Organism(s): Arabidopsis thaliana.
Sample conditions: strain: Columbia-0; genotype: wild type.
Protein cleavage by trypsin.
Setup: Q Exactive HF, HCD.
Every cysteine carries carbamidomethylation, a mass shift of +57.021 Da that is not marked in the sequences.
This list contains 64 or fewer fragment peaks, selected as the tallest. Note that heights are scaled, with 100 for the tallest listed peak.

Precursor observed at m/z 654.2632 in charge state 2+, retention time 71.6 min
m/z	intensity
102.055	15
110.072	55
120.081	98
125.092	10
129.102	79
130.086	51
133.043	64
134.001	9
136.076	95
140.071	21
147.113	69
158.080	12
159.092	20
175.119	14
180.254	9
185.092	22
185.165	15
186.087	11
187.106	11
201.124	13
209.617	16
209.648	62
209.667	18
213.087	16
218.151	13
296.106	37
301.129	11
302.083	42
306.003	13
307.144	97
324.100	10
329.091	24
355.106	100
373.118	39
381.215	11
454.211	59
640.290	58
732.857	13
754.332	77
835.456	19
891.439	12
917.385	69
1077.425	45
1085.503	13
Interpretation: ETCYNWFCK
Certainty: 0.99
Lower-ranked matches: none close
Mods: only the fixed ones
Monoisotopic mass: 1306.5111 Da
Precursor error: +0.6 ppm
Cleavages seen: 6 of 8
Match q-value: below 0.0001
Measured neutral mass: 1306.512 Da
Order not shown by the fragments: E1-T2, C3-Y4
Matched peaks:
m/z 120.081: Imm-F
m/z 307.144: y2
m/z 136.076: Imm-Y
m/z 129.102: y1-H2O
m/z 754.332: y5
m/z 147.113: y1
m/z 133.043: Imm-C(cam)
m/z 454.211: y3
m/z 640.290: y4
m/z 130.086: y1-NH3
m/z 1077.425: y7
m/z 373.118: b3-H2O
m/z 296.106: int CY-CO
m/z 159.092: Imm-W
m/z 213.087: b2-H2O
m/z 102.055: a1
m/z 301.129: int NW
m/z 324.100: int CY